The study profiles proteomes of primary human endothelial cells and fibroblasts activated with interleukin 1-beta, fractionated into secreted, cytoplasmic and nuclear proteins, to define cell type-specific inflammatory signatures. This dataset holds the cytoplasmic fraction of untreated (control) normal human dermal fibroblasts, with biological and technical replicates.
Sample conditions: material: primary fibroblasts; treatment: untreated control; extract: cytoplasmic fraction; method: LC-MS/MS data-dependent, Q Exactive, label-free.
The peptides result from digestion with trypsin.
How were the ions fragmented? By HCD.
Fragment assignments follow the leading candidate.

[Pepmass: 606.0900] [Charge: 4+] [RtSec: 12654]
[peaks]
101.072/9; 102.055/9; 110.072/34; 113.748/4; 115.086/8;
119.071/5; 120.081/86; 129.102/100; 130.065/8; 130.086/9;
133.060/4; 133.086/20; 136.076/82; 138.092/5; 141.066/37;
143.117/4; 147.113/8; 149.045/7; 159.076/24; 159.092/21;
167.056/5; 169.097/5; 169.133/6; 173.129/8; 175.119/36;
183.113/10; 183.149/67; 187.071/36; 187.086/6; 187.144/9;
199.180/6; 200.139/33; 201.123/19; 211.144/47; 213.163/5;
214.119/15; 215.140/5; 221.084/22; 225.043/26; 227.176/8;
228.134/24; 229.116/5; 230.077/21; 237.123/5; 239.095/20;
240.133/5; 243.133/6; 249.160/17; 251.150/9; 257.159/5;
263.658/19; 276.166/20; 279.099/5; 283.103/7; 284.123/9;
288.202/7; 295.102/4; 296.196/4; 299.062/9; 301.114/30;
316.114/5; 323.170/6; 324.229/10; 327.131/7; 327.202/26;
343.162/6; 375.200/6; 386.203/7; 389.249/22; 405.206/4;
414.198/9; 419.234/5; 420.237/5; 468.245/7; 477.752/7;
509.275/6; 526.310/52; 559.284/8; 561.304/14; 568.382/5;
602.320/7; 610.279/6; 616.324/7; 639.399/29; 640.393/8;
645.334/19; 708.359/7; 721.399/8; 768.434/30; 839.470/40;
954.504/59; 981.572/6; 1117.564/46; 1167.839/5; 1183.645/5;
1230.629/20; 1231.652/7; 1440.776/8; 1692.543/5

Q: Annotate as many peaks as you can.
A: 102.055: imm(E), 110.072: imm(H), 136.076: imm(Y), 159.076: a2+, 175.119: y1+, 187.071: b2+, 263.658: y4++, 276.166: y2+, 283.103: b3-H2O+, 301.114: b3+, 316.114: int DAE, 324.229: int IPL, 327.202: int NLV, 343.162: int DNL, 386.203: a4+, 389.249: y3+, 414.198: b4+, 420.237: y7++, 477.752: y8++, 509.275: y4-NH3+, 526.310: y4+, 559.284: y9++, 602.320: int PLLYD, 610.279: b6-NH3+, 639.399: y5+, 768.434: y6+, 839.470: y7+, 954.504: y8+, 981.572: b9+, 1117.564: y9+, 1230.629: y10+, 1440.776: y12+

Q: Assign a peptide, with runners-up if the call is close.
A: ADNLVNLKIPLLYDAEIHLTR (probable)